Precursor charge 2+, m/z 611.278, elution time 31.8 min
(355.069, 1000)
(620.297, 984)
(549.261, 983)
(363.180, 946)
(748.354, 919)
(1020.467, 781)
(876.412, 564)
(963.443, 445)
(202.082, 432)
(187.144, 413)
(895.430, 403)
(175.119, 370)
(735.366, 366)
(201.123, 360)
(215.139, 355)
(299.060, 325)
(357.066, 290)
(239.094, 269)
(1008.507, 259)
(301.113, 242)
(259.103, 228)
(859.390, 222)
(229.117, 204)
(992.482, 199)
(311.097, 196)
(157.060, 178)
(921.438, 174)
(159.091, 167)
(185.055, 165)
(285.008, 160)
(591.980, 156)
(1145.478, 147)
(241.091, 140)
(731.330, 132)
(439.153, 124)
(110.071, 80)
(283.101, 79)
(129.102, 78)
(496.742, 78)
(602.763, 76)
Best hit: SNGSQQAWGMR
Est. probability: 0.90
Mods: none
Elemental formula: C49H76N18O17S
Calculated monoisotopic mass: 1220.5357 Da
Explained intensity: 55%
Backbone bonds with an ion: 8 of 10
Protein match: Band 4.1-like protein 5 (EPB41L5, Q9HCM4)
Location: 402-412
Organism: Homo sapiens
Measured neutral mass: 1220.541 Da
Ion assignments:
620.297,y5
549.261,y4
363.180,y3
748.354,y6
1020.467,y9
876.412,y7
963.443,y8
202.082,b2
175.119,y1
259.103,b3
859.390,y7-NH3
159.091,imm. W
185.055,b2-NH3
241.091,b3-H2O
731.330,y6-NH3
602.763,p-NH3++

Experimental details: The sample material stems from Homo sapiens. Spectra were acquired by HCD fragmentation.